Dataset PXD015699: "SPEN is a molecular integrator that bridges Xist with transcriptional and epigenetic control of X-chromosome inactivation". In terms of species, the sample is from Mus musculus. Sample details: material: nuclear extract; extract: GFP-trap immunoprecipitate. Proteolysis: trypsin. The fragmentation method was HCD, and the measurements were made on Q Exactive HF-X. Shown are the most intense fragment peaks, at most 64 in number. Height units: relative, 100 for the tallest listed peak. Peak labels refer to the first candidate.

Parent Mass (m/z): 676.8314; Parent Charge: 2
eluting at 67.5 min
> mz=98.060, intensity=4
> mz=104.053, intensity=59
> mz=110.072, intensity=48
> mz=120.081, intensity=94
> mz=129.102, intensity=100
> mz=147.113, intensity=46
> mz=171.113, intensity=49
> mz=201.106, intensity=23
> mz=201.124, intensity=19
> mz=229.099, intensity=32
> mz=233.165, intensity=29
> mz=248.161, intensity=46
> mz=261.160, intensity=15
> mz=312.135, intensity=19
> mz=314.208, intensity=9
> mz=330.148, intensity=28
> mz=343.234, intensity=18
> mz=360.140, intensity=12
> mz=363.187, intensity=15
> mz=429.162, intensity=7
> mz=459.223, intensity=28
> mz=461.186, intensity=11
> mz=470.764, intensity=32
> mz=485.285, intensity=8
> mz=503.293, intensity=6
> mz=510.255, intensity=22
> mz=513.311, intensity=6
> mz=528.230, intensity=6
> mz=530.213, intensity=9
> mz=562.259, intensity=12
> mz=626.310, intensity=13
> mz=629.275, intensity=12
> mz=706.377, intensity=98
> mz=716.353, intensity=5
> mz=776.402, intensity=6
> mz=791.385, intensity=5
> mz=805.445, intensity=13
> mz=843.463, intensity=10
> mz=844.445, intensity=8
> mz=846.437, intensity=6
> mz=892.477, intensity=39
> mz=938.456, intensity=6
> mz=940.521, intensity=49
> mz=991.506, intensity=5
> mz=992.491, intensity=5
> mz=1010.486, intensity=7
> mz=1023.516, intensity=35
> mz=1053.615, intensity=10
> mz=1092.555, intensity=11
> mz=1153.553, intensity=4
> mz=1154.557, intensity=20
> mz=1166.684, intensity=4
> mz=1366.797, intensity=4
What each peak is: y1 = 147.113, y2 = 248.161, y3 = 363.187, y4 = 510.255, y6 = 706.377, y7 = 805.445, y8 = 892.477, y9 = 1023.516, y10 = 1154.557, y11^2 = 626.310, b3 = 330.148, b4 = 461.186, y1-18 = 129.102, b3-18 = 312.135, b5-18 = 530.213, b6-18 = 629.275, a2 = 171.113, PM-28 internal = 201.106, PM internal = 229.099, PMM internal = 360.140, PVFD internal = 459.223, imm. M = 104.053, imm. F = 120.081
Best match: TPMMSVPVFDTK [99%]
Chemical formula: C60H97N13O18S2; Calculated mass: 1351.6516 Da; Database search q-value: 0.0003; Organism: Mus musculus